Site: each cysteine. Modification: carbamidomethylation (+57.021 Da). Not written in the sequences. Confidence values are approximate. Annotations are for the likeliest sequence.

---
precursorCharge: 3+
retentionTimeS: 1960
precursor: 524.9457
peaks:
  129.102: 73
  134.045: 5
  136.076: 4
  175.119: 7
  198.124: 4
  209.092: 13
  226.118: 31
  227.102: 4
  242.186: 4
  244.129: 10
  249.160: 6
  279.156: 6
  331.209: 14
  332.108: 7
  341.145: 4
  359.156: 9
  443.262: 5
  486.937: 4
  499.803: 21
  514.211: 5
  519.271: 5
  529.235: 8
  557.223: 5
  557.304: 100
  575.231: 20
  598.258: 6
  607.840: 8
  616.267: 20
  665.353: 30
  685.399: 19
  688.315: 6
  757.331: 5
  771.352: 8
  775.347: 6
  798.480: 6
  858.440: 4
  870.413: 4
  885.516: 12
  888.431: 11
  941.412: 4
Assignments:
175.119,y1
331.209,y3
557.304,y5
279.156,y5^2+
685.399,y6
798.480,y7
885.516,y8
443.262,y8^2+
499.803,y9^2+
607.840,y11^2+
665.353,y12^2+
244.129,b2
359.156,b3
575.231,b5
688.315,b6
775.347,b7
888.431,b8
226.118,b2-H2O
227.102,b2-NH3
341.145,b3-H2O
557.223,b5-H2O
757.331,b7-H2O
870.413,b8-H2O
519.271,precursor-NH3^3+
242.186,int. IK
332.108,int. DTD
Peptide: N(deam)KDTDISIKPEGVR (0.99)
Molecular formula: C66H113N19O25
Monoisotopic mass: 1571.8155 Da
Precursor mass error: -0.1 ppm
Backbone bonds with an ion: 9 of 13
Taxon: Homo sapiens
Residues the ladder does not order: N1-K2, T4-D5, P10-E11, G12-V13

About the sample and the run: The material is from Homo sapiens. The proteins were cleaved with trypsin. The peptide ions were fragmented by HCD.